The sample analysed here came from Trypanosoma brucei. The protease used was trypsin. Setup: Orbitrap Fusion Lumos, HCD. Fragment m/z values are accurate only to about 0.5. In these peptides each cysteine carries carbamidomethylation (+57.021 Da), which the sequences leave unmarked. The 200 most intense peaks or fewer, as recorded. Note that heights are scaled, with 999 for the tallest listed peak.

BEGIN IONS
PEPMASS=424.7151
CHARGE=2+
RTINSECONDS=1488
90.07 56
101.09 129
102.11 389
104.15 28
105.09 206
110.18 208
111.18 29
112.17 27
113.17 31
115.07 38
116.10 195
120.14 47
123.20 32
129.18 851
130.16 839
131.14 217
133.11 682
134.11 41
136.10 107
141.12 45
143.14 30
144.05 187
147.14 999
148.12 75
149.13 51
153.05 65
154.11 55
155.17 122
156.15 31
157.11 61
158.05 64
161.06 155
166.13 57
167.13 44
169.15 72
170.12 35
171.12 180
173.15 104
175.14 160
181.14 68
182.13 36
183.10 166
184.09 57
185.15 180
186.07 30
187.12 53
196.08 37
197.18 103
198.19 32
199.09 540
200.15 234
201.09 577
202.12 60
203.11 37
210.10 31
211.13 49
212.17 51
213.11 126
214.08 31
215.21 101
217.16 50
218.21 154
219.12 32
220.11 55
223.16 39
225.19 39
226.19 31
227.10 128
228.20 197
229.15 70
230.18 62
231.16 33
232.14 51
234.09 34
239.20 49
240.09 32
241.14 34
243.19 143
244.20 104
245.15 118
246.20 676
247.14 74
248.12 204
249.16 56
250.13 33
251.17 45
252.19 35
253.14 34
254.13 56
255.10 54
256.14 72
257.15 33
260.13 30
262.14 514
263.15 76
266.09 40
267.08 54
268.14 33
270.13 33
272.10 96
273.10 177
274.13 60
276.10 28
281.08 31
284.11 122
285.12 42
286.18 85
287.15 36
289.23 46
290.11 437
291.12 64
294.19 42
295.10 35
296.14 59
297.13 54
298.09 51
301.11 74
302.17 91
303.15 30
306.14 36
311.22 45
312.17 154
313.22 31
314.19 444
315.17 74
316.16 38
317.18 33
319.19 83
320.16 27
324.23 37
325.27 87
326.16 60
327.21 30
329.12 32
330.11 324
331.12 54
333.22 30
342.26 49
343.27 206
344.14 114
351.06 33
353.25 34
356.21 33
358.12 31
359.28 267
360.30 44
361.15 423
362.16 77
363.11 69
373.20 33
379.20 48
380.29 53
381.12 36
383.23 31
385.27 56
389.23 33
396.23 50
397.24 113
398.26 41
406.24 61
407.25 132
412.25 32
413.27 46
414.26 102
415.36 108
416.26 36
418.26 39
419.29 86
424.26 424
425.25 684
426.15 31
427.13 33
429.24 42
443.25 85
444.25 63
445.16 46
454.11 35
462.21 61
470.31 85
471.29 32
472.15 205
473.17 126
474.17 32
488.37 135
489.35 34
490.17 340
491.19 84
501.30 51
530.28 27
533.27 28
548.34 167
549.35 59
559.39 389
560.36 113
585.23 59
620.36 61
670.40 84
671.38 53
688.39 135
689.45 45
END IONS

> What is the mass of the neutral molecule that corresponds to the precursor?
Applying (m/z − 1.00728) × 2 yields 847.416 Da.

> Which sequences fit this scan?
CEAEIVK
Confidence in the match: 99%

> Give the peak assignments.
147.14 y1, 129.18 y1-H2O, 133.11 a1, 246.20 y2, 262.14 a2, 290.11 b2, 361.15 b3, 559.39 y5, 490.17 b4, 359.28 y3, 472.15 b4-H2O, 228.20 y2-H2O, 488.37 y4, 688.39 y6, 560.36 y5 iso1, 272.10 b2-H2O, 470.31 y4-H2O, 491.19 b4 iso1, 670.40 y6-H2O, 362.16 b3 iso1, 689.45 y6 iso1, 360.30 y3 iso1, 489.35 y4 iso1